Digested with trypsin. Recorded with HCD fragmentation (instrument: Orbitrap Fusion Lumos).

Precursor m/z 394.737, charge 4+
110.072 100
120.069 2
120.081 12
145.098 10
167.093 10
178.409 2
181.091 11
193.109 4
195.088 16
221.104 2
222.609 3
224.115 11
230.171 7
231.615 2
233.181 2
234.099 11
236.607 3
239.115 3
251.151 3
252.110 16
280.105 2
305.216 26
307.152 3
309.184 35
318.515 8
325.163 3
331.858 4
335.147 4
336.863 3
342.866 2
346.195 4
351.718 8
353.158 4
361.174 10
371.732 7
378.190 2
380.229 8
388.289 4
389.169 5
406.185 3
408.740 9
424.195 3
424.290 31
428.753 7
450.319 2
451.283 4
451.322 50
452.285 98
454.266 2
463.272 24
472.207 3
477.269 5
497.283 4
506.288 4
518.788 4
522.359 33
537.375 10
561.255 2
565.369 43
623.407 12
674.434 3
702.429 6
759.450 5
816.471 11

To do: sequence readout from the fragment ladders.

Precursor m/z = 394.737, charge = 4+, neutral mass = 1574.919 Da.

Stepping through the y ions from the C-terminus, beginning from water plus a proton (19.018):
y1 451.322: +432.304 = K(+304.21)
y2 522.359: +71.037 = A
y3 623.407: +101.048 = T
Mass difference, last y ion to MH+: 952.52 = an unresolved gap

b series (read from the N-terminus; start 1.007, a proton):
b1 452.285: +451.278 = F with the terminal +304.21
b2 565.369: +113.084 = L/I
b3 702.429: +137.060 = H
b4 759.450: +57.021 = G
b5 816.471: +57.021 = G

Given the precursor mass, the b ion at 816.471 and the y ion at 623.407 break bonds that are 137.06 apart: H

[TMTpro]-FIHGGHTAK[TMTpro], calculated mass 1574.918 Da, is the peptide that was matched. The steps do not tell L from I, so the letters chosen there are not shown by the ladders.

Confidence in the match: secure
Labelled peaks: imm. H at 110.07; b1 at 452.29; y1 at 451.32; b2 at 565.37; y2 at 522.36; a1 at 424.29; cleaved tag at 305.22; int HG at 195.09; int HGG at 252.11; y3 at 623.41; imm. F at 120.08; b5 at 816.47; int HG-CO at 167.09; a2 at 537.38; b5++ at 408.74; b3++ at 351.72; b6+++ at 318.52; b4++ at 380.23; y4-H2O++ at 371.73; y6-H2O++ at 428.75; b3 at 702.43; b4 at 759.45; int HGGH at 389.17; b6++ at 477.27; int GGHT at 353.16; y7++ at 506.29; y7-H2O++ at 497.28; b7-H2O++ at 518.79; a3 at 674.43; int HT at 239.12; int IH at 251.15; int HT-H2O at 221.10